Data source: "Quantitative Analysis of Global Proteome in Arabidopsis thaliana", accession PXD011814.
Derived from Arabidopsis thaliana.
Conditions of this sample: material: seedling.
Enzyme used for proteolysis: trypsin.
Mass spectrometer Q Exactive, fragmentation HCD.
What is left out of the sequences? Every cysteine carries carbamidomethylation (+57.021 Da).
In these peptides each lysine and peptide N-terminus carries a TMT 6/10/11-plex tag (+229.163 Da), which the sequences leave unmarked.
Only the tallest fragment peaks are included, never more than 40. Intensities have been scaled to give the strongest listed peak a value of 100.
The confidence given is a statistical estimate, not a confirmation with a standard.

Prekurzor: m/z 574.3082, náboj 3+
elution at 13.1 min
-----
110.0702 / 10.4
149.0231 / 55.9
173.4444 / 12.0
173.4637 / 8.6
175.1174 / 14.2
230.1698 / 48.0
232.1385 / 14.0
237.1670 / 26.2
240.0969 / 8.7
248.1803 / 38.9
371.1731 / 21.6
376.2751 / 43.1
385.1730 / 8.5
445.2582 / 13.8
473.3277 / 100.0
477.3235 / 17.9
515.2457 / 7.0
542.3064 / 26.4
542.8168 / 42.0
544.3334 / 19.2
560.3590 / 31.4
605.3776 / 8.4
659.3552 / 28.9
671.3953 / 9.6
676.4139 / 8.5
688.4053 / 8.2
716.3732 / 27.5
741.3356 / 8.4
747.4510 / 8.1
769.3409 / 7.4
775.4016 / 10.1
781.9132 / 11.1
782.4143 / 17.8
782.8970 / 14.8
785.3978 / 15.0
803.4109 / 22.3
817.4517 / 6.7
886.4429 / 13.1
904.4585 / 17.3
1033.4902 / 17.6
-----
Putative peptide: SQVDGSTEQSPK
Match confidence: very high, 99%
Modifications: only the fixed ones
Theoretical neutral mass: 1719.9045 Da
Precursor error: -1.0 ppm
Matched intensity: 53%
Bond coverage: 10 of 11
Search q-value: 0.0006
Order not shown by the fragments: S1-Q2
Identified fragments: y(1) (376.2751) | y(2) (473.3277) | y(2)^2 (237.1670) | y(3) (560.3590) | y(5) (817.4517) | b(2) (445.2582) | b(3) (544.3334) | b(4) (659.3552) | b(5) (716.3732) | b(6) (803.4109) | b(7) (904.4585) | b(8) (1033.4902) | y(4)-17 (671.3953) | b(6)-18 (785.3978) | b(7)-18 (886.4429) | intact tag (230.1698)